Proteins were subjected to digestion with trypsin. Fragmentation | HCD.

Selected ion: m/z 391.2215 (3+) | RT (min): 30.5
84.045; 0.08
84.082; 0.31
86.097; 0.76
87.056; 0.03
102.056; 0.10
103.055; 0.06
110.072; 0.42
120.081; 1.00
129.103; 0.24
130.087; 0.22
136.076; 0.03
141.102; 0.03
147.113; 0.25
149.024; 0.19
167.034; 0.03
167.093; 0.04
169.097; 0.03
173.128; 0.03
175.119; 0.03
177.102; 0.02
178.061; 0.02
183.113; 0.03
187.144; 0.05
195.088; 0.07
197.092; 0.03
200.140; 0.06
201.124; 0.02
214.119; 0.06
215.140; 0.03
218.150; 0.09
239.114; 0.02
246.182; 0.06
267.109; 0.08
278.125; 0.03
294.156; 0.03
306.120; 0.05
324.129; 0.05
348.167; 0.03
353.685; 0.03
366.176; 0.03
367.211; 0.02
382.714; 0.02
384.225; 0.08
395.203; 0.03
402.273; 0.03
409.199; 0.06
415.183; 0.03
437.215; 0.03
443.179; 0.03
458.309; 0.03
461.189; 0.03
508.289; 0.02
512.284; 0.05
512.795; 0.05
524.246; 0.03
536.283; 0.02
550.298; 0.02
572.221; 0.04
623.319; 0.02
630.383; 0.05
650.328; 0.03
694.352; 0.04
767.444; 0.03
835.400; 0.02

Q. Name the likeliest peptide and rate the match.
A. FGSLHEVALAK (confidence 98%)

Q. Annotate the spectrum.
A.
147.113 y1
218.150 y2
402.273 y4
630.383 y6
767.444 y7
384.225 y7^2
512.795 y10^2
129.103 y1-H2O
130.087 y1-NH3
200.140 y2-H2O
201.124 y2-NH3
177.102 a2
239.114 internal HE-CO
267.109 internal HE
348.167 internal HEV-H2O
366.176 internal HEV
395.203 internal GSLH
437.215 internal HEVA
84.045 imm E-H2O
84.082 imm K-NH3
86.097 imm L/I
102.056 imm E
110.072 imm H
120.081 imm F

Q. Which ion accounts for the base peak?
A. The signal at m/z 120.081 corresponds to imm F, namely the immonium ion of phenylalanine.